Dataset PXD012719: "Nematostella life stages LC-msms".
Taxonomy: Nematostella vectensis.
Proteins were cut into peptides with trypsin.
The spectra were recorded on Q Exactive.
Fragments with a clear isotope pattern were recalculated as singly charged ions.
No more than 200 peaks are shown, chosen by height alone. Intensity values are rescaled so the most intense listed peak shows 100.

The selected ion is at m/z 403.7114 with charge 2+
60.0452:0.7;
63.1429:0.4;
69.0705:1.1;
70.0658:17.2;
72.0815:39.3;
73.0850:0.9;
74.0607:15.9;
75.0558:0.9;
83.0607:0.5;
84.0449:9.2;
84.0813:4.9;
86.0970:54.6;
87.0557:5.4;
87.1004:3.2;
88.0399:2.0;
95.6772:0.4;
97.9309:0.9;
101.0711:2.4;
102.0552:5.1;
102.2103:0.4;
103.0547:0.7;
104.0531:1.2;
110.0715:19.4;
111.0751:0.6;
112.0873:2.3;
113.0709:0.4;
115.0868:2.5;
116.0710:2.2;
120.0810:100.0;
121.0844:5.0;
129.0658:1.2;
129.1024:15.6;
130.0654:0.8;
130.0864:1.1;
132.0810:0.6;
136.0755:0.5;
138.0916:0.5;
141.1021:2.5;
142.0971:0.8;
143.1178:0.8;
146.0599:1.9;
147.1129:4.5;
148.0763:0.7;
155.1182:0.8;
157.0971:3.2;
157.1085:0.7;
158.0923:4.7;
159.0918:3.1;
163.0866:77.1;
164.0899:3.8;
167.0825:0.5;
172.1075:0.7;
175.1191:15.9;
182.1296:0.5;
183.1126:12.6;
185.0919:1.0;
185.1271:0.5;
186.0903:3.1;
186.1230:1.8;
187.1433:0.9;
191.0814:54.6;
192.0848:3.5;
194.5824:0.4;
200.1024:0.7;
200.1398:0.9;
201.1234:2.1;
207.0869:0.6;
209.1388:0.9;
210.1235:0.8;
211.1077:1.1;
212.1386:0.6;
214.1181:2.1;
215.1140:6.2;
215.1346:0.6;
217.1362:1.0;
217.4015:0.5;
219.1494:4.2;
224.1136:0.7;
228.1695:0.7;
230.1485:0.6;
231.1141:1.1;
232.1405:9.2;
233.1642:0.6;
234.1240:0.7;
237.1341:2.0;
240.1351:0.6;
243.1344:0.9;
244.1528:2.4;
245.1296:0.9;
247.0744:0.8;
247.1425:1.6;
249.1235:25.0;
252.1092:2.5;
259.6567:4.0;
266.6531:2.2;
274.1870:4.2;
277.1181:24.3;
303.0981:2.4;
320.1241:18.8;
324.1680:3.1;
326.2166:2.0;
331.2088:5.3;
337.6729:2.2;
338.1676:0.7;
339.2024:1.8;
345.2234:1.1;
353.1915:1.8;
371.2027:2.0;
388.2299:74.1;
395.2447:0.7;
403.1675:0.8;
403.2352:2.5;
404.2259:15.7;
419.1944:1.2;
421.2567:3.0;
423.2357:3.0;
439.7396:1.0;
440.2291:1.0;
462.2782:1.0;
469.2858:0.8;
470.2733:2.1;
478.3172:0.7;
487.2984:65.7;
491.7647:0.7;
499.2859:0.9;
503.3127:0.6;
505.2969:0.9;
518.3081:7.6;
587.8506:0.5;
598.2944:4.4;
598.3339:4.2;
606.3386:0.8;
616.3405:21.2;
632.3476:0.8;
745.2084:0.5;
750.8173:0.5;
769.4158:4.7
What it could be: {"(+43.01)-FEVGVGR": 0.85}
Molecular formula: C35H55N11O11
Error: -0.0 ppm
Precursor neutral mass: 805.408 Da
Order not fixed by the main ion series: none
Peak assignments: 175.1191 [y1 +R], 232.1405 [y2 +G], 331.2088 [y3 +V], 388.2299 [y4 +G], 487.2984 [y5 +V], 244.1528 [y5^2], 616.3405 [y6 +E], 191.0814 [b1 +(+43.01)-F], 320.1241 [b2 +E], 419.1944 [b3 +V], 157.1085 [y1-18], 158.0923 [y1-17], 215.1140 [y2-17], 371.2027 [y4-17], 470.2733 [y5-17], 598.3339 [y6-18], 163.0866 [a1], 129.1024 [internal-VG-28], 157.0971 [internal-VG], 214.1181 [internal-GVG], 72.0815 [Imm-V], 84.0449 [Imm-E-18], 102.0552 [Imm-E], 112.0873 [Imm-R-17], 120.0810 [Imm-F], 73.0850 [Imm-V 13C], 121.0844 [Imm-F 13C], 164.0899 [a1 13C], 192.0848 [b1 13C]